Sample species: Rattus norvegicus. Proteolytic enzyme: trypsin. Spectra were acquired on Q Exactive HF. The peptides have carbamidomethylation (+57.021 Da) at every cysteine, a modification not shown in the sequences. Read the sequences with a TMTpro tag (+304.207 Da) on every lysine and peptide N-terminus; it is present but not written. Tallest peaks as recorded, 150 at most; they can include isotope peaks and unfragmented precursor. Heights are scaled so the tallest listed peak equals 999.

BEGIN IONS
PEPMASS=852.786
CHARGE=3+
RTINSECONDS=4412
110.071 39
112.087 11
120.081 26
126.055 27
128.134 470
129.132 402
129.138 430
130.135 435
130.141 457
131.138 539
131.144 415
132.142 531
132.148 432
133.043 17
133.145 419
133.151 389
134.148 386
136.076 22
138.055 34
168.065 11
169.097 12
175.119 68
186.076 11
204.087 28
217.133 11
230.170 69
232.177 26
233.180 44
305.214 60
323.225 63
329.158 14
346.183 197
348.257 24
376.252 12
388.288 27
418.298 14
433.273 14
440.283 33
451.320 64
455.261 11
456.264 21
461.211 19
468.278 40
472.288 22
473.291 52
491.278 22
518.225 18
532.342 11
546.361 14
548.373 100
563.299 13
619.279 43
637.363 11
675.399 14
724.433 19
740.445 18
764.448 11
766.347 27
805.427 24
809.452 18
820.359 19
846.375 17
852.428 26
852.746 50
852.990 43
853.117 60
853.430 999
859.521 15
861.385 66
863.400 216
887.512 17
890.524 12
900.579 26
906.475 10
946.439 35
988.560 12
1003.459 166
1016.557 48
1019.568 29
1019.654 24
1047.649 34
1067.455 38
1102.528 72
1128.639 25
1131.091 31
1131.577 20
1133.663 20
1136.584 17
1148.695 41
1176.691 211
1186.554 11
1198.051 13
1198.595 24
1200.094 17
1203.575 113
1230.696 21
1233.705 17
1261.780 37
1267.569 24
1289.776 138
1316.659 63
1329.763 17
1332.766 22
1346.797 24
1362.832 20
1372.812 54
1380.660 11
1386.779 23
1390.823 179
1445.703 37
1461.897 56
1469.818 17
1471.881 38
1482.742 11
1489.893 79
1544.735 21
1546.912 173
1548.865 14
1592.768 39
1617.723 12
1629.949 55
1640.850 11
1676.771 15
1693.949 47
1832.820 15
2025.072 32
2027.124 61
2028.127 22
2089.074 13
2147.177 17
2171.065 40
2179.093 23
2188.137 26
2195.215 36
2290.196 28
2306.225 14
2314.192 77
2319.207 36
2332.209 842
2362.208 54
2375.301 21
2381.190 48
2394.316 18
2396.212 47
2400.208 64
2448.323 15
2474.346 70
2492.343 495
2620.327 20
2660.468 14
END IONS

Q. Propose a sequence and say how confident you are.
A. YKFEITVGM(+15.99)PFGTN(+0.98)GNR
Confidence in the match: secure
Next best: none close

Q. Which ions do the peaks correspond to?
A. Imm-R-NH3 (112.087); Imm-F (120.081); reporter (128.134); reporter (129.132); reporter (129.138); reporter (130.135); reporter (130.141); reporter (131.138); reporter (131.144); reporter (132.142); reporter (132.148); reporter (133.145); reporter (133.151); reporter (134.148); Imm-Y (136.076); y1 (175.119); whole tag (305.214); y3-NH3 (329.158); y3 (346.183); a1 (440.283); y4 (461.211); b1 (468.278); int PFGTN(+0.98) (518.225); y6 (619.279); y7 (766.347); y8-NH3 (846.375); y8 (863.400); b2 (900.579); y9-CH4SO (946.439); y10-CH4SO (1003.459); a3 (1019.654); b3 (1047.649); y10 (1067.455); y11-CH4SO (1102.528); a4 (1148.695); b4 (1176.691); y12-CH4SO (1203.575); a5 (1261.780); y12 (1267.569); b5 (1289.776); y13-CH4SO (1316.659); a6 (1362.832); b6-H2O (1372.812); y13 (1380.660); b6 (1390.823); y14-CH4SO (1445.703); a7 (1461.897); b7-H2O (1471.881); b7 (1489.893); b8 (1546.912); y15-CH4SO (1592.768); b9-CH4SO (1629.949); b9 (1693.949); y16-CH4SO (2025.072); y16 (2089.074); b14-CH4SO (2147.177)

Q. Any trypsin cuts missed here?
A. After K2; 1 in total.

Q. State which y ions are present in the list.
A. y1, y3, y4, y6, y7, y8, y10, y12, y13 and y16.

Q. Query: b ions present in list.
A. b1, b2, b3, b4, b5, b6, b7, b8 and b9.

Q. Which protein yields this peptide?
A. Wolframin ER transmembrane glycoprotein (Wfs1, E9PT53), residues 828 to 844.